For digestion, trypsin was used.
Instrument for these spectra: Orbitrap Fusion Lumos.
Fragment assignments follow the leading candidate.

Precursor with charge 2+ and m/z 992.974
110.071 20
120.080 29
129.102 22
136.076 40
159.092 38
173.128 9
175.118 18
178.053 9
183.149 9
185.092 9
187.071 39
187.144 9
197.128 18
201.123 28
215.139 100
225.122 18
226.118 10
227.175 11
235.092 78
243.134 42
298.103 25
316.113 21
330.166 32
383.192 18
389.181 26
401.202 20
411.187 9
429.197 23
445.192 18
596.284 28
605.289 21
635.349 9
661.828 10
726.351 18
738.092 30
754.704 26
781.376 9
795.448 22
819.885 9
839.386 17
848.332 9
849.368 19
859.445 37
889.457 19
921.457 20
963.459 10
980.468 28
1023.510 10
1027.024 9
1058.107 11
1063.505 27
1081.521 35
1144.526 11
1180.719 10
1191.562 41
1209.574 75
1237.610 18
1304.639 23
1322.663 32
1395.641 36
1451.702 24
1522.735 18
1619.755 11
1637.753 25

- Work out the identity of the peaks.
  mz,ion
110.071,imm(H)
187.071,GE internal
215.139,a2
225.122,b2-H2O
235.092,y2
243.134,b2
298.103,EAD-H2O internal
316.113,EAD internal
330.166,y3-H2O
401.202,a4
411.187,b4-H2O
429.197,b4
445.192,y4-H2O
596.284,b11-H2O 2+
605.289,b11 2+
661.828,b12 2+
726.351,b13 2+
849.368,b8-H2O
980.468,b9
1063.505,b10-H2O
1081.521,b10
1191.562,b11-H2O
1209.574,b11
1237.610,y11-H2O
1304.639,b12-H2O
1322.663,b12
1451.702,b13
1522.735,b14
1619.755,b15-H2O
1637.753,b15

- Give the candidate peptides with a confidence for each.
  EIGEATEHLTQLEADLTD
How sure: firm, 99%

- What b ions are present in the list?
  b2, b4, b9, b10, b11, b12, b13, b14 and b15.